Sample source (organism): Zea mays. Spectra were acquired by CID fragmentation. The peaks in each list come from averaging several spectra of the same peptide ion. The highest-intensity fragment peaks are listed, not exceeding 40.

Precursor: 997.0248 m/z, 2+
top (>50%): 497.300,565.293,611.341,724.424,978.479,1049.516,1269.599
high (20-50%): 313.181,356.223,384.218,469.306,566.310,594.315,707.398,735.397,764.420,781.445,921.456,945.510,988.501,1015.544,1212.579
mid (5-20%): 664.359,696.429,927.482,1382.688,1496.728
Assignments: 565.293 y5 | 664.359 y6 | 735.397 y7 | 921.456 y9 | 978.479 y10 | 1049.516 y11 | 1212.579 y12 | 1269.599 y13 | 1382.688 y14 | 1496.728 y15 | 313.181 b4 | 384.218 b5 | 497.300 b6 | 611.341 b7 | 724.424 b8 | 781.445 b9 | 1015.544 b11 | 594.315 b7-NH3 | 707.398 b8-NH3 | 764.420 b9-NH3 | 927.482 b10-NH3 | 356.223 a5 | 469.306 a6 | 696.429 a8 | 988.501 parent-NH3 2+
Possible peptides:
  AGLAALNLGYAGGEAVSTMVK (0.99)
Mods: none
Chemical formula: C87H145N23O28S
Intensity explained: 95%
Backbone bonds with an ion: 12 of 20
Order not shown by the fragments: A1-A4, G13-E14, S17-K21